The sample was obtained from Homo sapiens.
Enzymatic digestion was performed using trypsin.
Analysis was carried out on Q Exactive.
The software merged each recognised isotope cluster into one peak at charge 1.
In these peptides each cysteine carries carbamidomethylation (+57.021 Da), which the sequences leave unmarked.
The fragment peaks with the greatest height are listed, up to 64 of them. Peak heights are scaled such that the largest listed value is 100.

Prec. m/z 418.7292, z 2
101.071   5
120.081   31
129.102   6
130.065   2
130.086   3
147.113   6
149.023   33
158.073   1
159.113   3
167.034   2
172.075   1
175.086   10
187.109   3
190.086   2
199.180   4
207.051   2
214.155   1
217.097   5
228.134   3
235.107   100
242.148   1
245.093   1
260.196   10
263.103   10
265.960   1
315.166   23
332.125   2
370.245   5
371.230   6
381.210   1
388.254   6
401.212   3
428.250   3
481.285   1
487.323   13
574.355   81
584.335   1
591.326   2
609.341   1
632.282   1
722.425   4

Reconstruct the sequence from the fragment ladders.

Given a precursor m/z of 418.7292 and a charge of 2+, the neutral mass equals 835.444 Da.

y series | from C-terminus | start H2O + H+ (19.018):
y1 147.113: +128.095 = K
y2 260.196: +113.083 = L/I
y3 388.254: +128.058 = Q
y4 487.323: +99.069 = V
y5 574.355: +87.032 = S
Going from the last y ion to the whole peptide (MH+): 262.10 = a gap consistent with D + F, or M + M

What the steps support is <262.10>SVQLK; they leave the rest open. Leu and Ile weigh the same, so both are written L.

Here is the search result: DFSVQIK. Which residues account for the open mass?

DF accounts for the 262.10 gap (calc. 262.095).
Peptide mass: 835.444 Da (calculated).

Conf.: 0.99
Fragment ions:
immonium Q: 101.07
immonium F: 120.08
y1-H2O: 129.10
y1-NH3: 130.09
y1: 147.11
internal-SV-CO: 159.11
internal-SV: 187.11
internal-QI-CO: 214.16
internal-VQ: 228.13
a2: 235.11
internal-QI: 242.15
b2-H2O: 245.09
y2: 260.20
b2: 263.10
internal-SVQ: 315.17
b3-H2O: 332.13
y3-H2O: 370.25
y3-NH3: 371.23
y3: 388.25
internal-SVQI: 428.25
y4: 487.32
y5: 574.36